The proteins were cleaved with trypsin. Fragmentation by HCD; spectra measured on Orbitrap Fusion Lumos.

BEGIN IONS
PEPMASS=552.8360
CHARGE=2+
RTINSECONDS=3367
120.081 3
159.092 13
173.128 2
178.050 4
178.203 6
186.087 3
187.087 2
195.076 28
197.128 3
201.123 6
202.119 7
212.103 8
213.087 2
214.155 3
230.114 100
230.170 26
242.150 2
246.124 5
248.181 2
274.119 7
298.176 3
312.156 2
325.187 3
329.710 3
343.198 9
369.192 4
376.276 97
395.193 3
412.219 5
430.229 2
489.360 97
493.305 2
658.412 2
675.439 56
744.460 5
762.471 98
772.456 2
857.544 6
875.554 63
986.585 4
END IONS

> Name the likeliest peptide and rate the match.
1. TQLSWLK[TMT6plex], probability 99%

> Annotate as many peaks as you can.
imm. W = 159.092 | internal LS-CO = 173.128 | internal LS = 201.123 | a(2) = 202.119 | b(2)-H2O = 212.103 | b(2)-NH3 = 213.087 | internal QL-CO = 214.155 | b(2) = 230.114 | whole tag = 230.170 | internal QL = 242.150 | internal SW-CO = 246.124 | internal SW = 274.119 | b(3)-H2O = 325.187 | b(3) = 343.198 | y(1) = 376.276 | b(4)-H2O = 412.219 | b(4) = 430.229 | y(2) = 489.360 | y(6)-H2O²⁺ = 493.305 | y(3)-NH3 = 658.412 | y(3) = 675.439 | y(4)-H2O = 744.460 | y(4) = 762.471 | y(5)-H2O = 857.544 | y(5) = 875.554 | y(6)-NH3 = 986.585